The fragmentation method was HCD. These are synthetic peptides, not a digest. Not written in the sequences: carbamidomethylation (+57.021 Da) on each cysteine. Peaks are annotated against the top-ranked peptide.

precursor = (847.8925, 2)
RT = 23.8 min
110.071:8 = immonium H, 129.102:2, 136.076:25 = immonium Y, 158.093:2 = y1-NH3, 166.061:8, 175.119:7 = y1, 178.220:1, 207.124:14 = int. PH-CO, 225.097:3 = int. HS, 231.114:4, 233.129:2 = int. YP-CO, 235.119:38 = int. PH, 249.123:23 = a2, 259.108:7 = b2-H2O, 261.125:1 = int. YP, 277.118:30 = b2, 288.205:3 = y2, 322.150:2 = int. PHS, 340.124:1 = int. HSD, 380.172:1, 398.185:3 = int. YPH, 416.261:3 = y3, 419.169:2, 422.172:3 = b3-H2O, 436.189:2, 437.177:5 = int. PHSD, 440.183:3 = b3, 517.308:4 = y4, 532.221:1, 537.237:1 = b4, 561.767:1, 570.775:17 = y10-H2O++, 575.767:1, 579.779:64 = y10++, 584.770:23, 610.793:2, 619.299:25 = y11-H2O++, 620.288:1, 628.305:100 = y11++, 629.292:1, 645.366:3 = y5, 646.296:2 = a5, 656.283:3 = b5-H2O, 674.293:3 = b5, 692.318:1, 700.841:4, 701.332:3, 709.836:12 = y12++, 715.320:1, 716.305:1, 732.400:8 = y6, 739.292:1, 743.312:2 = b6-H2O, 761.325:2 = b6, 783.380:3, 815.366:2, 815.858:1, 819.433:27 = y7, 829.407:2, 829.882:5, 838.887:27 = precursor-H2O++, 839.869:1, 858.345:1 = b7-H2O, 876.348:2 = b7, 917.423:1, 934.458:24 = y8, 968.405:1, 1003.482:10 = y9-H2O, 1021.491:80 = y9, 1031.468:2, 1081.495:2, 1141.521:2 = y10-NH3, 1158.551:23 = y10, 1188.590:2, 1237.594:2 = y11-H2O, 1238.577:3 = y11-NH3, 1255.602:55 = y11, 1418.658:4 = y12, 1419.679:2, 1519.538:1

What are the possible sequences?
1) EFYPHSDSSQTQLR, near certain, 99%

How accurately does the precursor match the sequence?
The theoretical m/z is 847.8921, which gives an error of +0.5 ppm.

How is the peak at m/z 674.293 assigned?
For m/z 674.293, the assignment is b5: the first 5 residues (EFYPH), charge 1+.